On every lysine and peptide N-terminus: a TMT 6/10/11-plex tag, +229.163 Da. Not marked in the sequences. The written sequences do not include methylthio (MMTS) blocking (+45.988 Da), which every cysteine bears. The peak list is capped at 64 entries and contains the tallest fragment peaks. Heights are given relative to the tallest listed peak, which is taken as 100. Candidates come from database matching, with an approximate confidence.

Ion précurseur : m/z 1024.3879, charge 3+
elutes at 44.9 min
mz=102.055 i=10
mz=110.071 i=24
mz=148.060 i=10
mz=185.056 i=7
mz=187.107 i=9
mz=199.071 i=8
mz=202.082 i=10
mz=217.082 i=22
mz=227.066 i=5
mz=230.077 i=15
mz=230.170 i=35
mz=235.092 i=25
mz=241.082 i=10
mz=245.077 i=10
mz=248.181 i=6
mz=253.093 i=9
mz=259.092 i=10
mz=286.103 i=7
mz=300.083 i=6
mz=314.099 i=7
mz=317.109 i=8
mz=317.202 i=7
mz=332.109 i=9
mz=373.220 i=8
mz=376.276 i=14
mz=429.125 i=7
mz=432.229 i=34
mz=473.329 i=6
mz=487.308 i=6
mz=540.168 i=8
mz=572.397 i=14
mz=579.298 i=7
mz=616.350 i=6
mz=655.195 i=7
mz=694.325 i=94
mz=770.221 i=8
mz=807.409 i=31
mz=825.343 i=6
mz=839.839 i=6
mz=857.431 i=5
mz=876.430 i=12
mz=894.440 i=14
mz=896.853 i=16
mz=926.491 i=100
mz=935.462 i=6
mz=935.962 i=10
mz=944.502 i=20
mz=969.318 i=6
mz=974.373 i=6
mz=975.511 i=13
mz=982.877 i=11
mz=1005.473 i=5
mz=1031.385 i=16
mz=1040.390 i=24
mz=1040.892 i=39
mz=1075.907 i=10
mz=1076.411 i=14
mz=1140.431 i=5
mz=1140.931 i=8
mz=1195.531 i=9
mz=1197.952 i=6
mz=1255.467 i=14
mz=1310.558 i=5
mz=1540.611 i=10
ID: SDFDLSEGDDDDHDGDDAENDVDNSE
Estimated probability: 0.99
Molecular formula: C117[13C]4H172N31[15N]O62 | Matched intensity: 61% | Bonds covered: 16 of 25 | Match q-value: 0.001 | Peptide ends: one end was not made by the enzyme
Ion assignments: 694.325 b4 | 1040.892 b17(2+) isotope | 230.170 whole tag | 432.229 b2 | 807.409 b5 | 235.092 y2 | 1040.390 b17(2+) | 110.071 immonium H | 217.082 y2-H2O | 896.853 b14(2+) | 1031.385 b17-H2O(2+) | 230.077 internal ND | 894.440 b6 | 1076.411 b18(2+) isotope | 876.430 b6-H2O | 982.877 b16(2+) | 1540.611 b12 | 202.082 internal NS | 148.060 y1 | 102.055 immonium E | 1075.907 b18(2+) | 253.093 internal DH | 332.109 y3-NH3 | 1195.531 b9 | 1140.931 b19(2+) isotope | 317.109 internal DNS | 579.298 b3 | 317.202 b1 | 974.373 y9-H2O | 1005.473 b7-H2O | 1140.431 b19(2+) | 1310.558 b10

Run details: Origin (species): Mus musculus. Proteins were subjected to digestion with trypsin. Source instrument: Orbitrap Fusion Lumos.